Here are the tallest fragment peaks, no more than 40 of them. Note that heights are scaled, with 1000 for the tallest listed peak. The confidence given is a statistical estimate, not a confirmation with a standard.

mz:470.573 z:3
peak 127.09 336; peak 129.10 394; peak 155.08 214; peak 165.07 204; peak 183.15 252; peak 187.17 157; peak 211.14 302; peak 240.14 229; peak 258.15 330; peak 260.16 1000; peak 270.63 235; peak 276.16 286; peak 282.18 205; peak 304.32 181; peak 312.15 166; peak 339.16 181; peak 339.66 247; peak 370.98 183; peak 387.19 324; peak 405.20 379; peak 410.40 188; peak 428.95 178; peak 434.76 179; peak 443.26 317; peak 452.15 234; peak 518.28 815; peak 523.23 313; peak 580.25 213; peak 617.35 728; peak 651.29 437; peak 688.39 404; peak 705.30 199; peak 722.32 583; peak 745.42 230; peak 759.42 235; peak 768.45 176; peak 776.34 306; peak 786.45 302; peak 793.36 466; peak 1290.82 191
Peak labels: {"276.16": "y2 +EK", "405.20": "y3 +E", "518.28": "y4 +I", "617.35": "y5 +V", "688.39": "y6 +A", "759.42": "y7 +A", "523.23": "b6", "651.29": "b7 +Q", "722.32": "b8 +A", "793.36": "b9 +A", "129.10": "y1-H2O", "258.15": "y2-H2O", "387.19": "y3-H2O", "705.30": "b8-NH3", "776.34": "b9-NH3"}
Proposed peptide: AGEHGAQAAVIEEK
Conf.: 0.99
PTMs: none; Monoisotopic mass: 1408.6947 Da; Intensity explained: 50%; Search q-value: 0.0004; Organism: Streptococcus pneumoniae

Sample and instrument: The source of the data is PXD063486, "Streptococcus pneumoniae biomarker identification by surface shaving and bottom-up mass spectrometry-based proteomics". The biological source of the sample is Streptococcus pneumoniae. Conditions of this sample: strain: CCUG 17113; material: intact cells (surface-shaved peptides); medium: Columbia agar with 5% horse blood; time: 18 h (stationary phase); extract: trypsin surface shaving; method: Orbitrap Fusion Lumos, DDA. The protease used was trypsin.